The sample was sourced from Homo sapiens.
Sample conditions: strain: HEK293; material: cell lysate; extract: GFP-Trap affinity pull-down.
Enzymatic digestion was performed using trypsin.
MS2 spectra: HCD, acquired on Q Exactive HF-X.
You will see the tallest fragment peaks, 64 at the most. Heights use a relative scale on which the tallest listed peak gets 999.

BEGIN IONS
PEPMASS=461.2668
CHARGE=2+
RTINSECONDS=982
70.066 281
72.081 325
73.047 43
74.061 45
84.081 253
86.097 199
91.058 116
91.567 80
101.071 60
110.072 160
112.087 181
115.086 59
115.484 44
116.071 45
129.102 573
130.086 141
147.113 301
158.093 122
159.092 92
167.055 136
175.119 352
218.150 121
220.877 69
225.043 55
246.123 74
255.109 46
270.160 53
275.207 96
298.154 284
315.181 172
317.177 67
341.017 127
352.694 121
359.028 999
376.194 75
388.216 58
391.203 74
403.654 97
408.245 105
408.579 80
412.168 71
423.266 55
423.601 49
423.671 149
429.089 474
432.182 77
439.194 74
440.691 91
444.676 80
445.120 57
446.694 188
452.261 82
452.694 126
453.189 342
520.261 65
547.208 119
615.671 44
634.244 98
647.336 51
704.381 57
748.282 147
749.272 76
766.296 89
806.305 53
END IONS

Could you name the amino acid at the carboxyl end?
The residue is lysine (K).

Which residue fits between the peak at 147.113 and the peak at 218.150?
The separation is 71.037, consistent with alanine (A) at residue mass 71.037.

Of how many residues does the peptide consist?
Peptide length = 8 residues.

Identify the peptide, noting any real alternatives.
  ERPHLAAK 90%

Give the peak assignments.
70.066 (P immonium) | 84.081 (K-NH3 immonium) | 86.097 (L/I immonium) | 110.072 (H immonium) | 112.087 (R-NH3 immonium) | 129.102 (y(1)-H2O) | 130.086 (y(1)-NH3) | 147.113 (y(1)) | 218.150 (y(2)) | 317.177 (b(5)++) | 352.694 (b(6)++) | 388.216 (b(7)++) | 452.261 (precursor-H2O++) | 520.261 (b(4)) | 704.381 (b(6))

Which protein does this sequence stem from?
Transport and Golgi organization protein 6 homolog (TANGO6, Q9C0B7), residues 407 to 414.

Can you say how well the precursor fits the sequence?
The theoretical m/z is 461.2669, which gives an error of -0.2 ppm.

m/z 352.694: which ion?
At m/z 352.694: b(6)++, corresponding to the first 6 residues (ERPHLA), charge 2+.

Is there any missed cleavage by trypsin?
No, none.